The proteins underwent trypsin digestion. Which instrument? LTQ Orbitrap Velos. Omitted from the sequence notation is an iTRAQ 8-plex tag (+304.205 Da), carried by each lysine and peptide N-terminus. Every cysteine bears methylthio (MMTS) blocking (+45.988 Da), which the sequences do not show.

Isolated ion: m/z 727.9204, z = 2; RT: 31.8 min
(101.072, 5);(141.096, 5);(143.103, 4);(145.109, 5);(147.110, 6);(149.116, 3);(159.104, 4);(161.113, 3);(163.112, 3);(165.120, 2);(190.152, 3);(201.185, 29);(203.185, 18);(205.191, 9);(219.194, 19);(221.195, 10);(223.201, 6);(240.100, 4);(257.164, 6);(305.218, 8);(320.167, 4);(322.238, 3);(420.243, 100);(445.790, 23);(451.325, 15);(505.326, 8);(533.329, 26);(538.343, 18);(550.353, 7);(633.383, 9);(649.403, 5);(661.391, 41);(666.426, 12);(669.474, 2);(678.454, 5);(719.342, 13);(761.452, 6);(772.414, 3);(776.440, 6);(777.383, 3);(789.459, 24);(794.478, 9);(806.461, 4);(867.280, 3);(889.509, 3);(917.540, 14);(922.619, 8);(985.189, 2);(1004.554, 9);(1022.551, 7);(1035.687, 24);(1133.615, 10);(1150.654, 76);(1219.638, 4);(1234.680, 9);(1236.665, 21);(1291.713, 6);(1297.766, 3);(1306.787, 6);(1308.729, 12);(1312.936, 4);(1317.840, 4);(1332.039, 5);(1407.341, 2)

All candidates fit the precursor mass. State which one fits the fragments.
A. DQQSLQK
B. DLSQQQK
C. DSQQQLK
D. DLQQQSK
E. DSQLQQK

Answer: D

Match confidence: 99%
Peaks accounted for: imm. Q 101.072, tag ion 305.218, b1 420.243, y1 451.325, a2 505.326, b2 533.329, y2 538.343, a3 633.383, y3-NH3 649.403, b3 661.391, y3 666.426, a4 761.452, b4-NH3 772.414, y4-H2O 776.440, b4 789.459, y4 794.478, a5 889.509, b5 917.540, b6 1004.554